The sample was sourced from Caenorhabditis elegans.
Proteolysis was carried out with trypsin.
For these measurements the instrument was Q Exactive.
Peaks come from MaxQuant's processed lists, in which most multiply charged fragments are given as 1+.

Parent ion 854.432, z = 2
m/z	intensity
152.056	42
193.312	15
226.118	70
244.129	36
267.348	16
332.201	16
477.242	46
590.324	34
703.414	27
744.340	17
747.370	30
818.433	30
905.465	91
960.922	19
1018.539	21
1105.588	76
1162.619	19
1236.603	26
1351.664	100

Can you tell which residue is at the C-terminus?
R = arginine.

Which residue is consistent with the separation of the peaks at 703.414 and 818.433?
The spacing of 115.019 matches aspartate (D), whose residue mass is 115.027.

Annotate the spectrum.
226.118 [b3-18] | 244.129 [b3] | 477.242 [y4] | 590.324 [y5] | 703.414 [y6] | 818.433 [y7] | 905.465 [y8] | 1018.539 [y9] | 1105.588 [y10] | 1236.603 [y11] | 1351.664 [y12]

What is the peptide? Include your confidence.
ATAIDMSLSDIISTNR [99%]

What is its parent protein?
Chromatin target of PRMT1 protein C-terminal domain-containing protein (aly-2, O62183), residues 4 to 19.